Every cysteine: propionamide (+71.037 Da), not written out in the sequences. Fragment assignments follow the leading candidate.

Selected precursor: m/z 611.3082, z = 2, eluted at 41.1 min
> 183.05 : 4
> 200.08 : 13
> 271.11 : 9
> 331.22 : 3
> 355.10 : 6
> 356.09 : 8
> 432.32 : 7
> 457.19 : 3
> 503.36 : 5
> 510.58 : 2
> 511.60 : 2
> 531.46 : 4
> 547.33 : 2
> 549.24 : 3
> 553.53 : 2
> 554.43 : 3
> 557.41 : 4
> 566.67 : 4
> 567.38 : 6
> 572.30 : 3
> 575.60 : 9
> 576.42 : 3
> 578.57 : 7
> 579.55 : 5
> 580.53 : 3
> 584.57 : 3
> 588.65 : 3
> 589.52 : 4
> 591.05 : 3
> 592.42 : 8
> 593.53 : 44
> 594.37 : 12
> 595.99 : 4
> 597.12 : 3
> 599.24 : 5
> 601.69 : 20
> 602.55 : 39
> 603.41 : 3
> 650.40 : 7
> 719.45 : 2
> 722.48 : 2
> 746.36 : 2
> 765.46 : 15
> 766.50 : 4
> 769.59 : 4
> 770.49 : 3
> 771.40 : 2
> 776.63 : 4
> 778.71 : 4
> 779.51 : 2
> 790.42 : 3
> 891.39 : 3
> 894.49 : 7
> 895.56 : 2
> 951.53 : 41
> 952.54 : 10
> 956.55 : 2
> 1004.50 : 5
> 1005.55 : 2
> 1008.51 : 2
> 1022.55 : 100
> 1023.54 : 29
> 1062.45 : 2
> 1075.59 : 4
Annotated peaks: 331.22: y3; 432.32: y4; 503.36: y5; 650.40: y6; 765.46: y7; 894.49: y8; 951.53: y9; 1022.55: y10; 200.08: b2; 271.11: b3; 457.19: b5; 572.30: b6; 719.45: b7; 790.42: b8; 891.39: b9; 1075.59: b11; 183.05: b2-17; 602.55: prec-18^2; 766.50: y7+i; 895.56: y8+i; 952.54: y9+i; 1023.54: y10+i
Call: AQAGEDFATLAK (confidence 99%)
Modified residues: none
Formula: C53H84N14O19
Theoretical neutral mass: 1220.6037 Da
Bond coverage: 9 of 11
Organism: Clostridioides difficile
Order not shown by the fragments: A1-Q2, L10-A11

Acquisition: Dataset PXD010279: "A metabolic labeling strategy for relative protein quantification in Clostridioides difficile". The sample was prepared from Clostridioides difficile 630. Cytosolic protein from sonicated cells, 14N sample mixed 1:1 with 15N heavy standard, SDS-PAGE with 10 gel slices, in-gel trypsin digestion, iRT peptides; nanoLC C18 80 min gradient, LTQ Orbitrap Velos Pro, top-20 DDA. Experimental condition: strain: 630Δerm; material: cells; extract: cytosolic protein fraction; medium: brain heart infusion (BHI) complex medium; time: late exponential phase; internal standard: 15N-labelled cells grown on 15N-CDCM. Protease: trypsin. Precursors were fragmented using CID; instrument: LTQ Orbitrap Velos. Expect fragment mass errors of up to 0.5 m/z.